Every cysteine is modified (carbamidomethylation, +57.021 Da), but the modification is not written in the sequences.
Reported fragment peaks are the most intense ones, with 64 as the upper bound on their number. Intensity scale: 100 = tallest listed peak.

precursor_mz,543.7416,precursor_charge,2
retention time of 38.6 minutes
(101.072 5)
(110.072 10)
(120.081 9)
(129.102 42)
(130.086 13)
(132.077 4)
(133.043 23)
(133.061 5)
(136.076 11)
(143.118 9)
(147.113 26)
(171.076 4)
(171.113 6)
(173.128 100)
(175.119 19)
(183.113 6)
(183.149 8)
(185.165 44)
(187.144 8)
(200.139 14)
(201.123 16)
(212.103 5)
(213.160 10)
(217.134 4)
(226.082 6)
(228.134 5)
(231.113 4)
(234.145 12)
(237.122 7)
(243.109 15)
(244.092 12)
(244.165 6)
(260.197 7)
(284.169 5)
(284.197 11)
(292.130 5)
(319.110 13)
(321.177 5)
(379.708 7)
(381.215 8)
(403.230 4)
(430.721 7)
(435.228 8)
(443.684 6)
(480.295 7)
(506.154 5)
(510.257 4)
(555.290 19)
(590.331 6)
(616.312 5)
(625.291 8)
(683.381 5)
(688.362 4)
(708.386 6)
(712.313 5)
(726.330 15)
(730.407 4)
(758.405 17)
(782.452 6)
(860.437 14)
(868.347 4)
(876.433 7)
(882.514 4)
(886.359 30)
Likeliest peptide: SLCTDEFSK
Confidence in the match: 0.99
Intensity explained: 44%
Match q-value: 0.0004
From protein: Nucleolar and spindle-associated protein 1 (Nusap1, Q9ERH4)
Protein positions: 172-180
Order taken from the database: S1-L2, T4-D5
Explained peaks:
173.128: a(2)+
129.102: y(1)-H2O+
886.359: y(7)+
147.113: y(1)+
133.043: C(cam) immonium
201.123: b(2)+
726.330: y(6)+
130.086: y(1)-NH3+
234.145: y(2)+
120.081: F immonium
381.215: y(3)+
183.113: b(2)-H2O+
443.684: y(7)++
506.154: internal CTDE
868.347: y(7)-H2O+
510.257: y(4)+

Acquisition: The biological material was derived from Mus musculus. The sample: strain: E14 mouse embryonic stem cells; material: cell lysate; genotype: stable expression of human PADI4; extract: cyclic peptide pull-down. Proteins were proteolysed with trypsin. The mass spectrometer used was Q Exactive, with HCD as the fragmentation method.